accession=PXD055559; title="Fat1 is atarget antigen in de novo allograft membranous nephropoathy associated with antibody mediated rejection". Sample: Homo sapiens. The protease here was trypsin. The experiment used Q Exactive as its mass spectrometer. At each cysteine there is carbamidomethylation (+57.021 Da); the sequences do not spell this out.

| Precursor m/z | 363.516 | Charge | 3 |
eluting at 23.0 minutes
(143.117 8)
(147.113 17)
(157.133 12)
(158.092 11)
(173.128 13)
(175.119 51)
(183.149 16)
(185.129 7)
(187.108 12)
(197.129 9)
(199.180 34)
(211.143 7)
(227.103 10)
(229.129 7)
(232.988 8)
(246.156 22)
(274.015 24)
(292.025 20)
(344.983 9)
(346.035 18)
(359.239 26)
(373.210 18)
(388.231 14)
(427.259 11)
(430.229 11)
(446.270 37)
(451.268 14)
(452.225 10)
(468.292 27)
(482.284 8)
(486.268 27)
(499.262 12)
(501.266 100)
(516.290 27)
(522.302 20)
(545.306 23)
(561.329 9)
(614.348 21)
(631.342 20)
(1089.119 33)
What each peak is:
mz,ion
175.119,y1 +R
246.156,y2 +A
359.239,y3 +L
446.270,y4 +S
158.092,y1-NH3
229.129,y2-NH3
Candidates, best first:
- QDVDNASLAR, very strong
Formula: C43H73N15O18
Share of listed intensity explained: 20%
Backbone bonds with an ion: 4 of 9
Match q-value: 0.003
Protein match: Vimentin (VIM, P08670)
Location: 208-217
Measured neutral mass: 1087.526 Da
Order not shown by the fragments: Q1-A6